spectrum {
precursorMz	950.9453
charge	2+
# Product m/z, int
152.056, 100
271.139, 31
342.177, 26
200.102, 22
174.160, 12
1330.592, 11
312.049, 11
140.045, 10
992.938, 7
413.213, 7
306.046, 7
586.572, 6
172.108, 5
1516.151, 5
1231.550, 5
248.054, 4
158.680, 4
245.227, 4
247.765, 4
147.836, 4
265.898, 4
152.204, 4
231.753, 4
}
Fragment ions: 271.139 (b3+); 342.177 (b4+); 200.102 (b2+); 1330.592 (y11+); 413.213 (b5+); 172.108 (a2+); 1231.550 (y10+)
Likeliest peptide: (cam)-AAAAASAVNDYYGTWGQK (confidence 0.40); alternatively something else (confidence 0.60)

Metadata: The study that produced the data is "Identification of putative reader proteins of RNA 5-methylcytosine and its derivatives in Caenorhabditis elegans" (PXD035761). The origin of the sample is Caenorhabditis elegans. Sample details: material: whole worm lysate, RNA bait pulldown; time: gravid adult; medium: NGM plates with E. coli HB101. Digested with trypsin. Source instrument: Q Exactive. The software merged each recognised isotope cluster into one peak at charge 1.